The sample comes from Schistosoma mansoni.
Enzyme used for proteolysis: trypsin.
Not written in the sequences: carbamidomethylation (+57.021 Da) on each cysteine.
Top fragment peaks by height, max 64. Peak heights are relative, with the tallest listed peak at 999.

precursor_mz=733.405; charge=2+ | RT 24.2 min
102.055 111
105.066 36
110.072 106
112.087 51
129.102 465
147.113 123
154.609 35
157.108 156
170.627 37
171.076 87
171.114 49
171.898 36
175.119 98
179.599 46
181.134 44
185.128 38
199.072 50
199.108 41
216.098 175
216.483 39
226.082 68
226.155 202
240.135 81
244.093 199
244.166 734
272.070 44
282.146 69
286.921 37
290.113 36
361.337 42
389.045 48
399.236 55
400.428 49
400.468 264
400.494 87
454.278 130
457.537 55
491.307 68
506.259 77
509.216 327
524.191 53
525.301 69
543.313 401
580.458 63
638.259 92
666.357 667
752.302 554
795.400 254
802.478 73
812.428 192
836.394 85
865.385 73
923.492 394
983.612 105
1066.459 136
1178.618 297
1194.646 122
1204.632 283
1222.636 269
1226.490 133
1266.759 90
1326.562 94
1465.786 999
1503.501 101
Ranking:
#1 RPSIPDEKPTTPK (prob. 99%)
Molecular formula: C64H108N18O21 | Calculated mass: 1464.7936 Da | Precursor neutral mass: 1464.795 Da
Annotation:
147.113  y1
244.166  y2
543.313  y5
454.278  b4
666.357  b6
795.400  b7
923.492  b8
1222.636  b11
129.102  y1-H2O
226.155  y2-H2O
525.301  y5-H2O
1194.646  y11-H2O
1204.632  b11-H2O
102.055  imm(E)
112.087  imm(R-NH3)